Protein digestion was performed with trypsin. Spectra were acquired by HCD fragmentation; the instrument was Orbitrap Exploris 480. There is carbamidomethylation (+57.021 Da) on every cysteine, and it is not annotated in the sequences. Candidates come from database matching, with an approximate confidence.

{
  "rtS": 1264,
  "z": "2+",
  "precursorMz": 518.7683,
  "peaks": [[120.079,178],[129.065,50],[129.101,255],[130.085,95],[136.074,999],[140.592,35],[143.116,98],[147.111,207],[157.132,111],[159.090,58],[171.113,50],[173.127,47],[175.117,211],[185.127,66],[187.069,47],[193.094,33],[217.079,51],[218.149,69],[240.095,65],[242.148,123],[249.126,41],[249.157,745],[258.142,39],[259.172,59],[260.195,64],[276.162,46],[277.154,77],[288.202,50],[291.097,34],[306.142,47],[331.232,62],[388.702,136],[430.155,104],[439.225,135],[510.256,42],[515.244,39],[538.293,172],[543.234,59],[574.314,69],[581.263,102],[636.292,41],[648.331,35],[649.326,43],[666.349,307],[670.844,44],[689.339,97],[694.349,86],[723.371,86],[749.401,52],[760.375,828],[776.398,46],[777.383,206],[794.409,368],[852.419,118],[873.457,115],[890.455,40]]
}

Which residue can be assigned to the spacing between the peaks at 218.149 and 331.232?
The residue matching the gap of 113.083 is leucine or isoleucine (L/I), residue mass 113.084.

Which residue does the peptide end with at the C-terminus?
Residue: lysine (K).

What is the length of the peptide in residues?
Residues: 9.

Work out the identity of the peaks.
129.10 (y(1)-H2O); 130.09 (y(1)-NH3); 136.07 (immonium Y); 147.11 (y(1)); 157.13 (int(IA-CO)); 185.13 (int(IA)); 187.07 (int(AD)); 218.15 (y(2)); 249.16 (a(2)); 277.15 (b(2)); 331.23 (y(3)); 430.16 (int(ADNE)); 510.26 (precursor-NH3(2+)); 574.31 (y(5)); 689.34 (y(6)); 760.38 (y(7)); 873.46 (y(8))

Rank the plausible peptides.
YIADNELAK
P(correct): 99%

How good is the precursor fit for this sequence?
The computed m/z is 518.7691; the error is therefore -1.6 ppm.

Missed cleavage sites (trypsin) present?
Zero.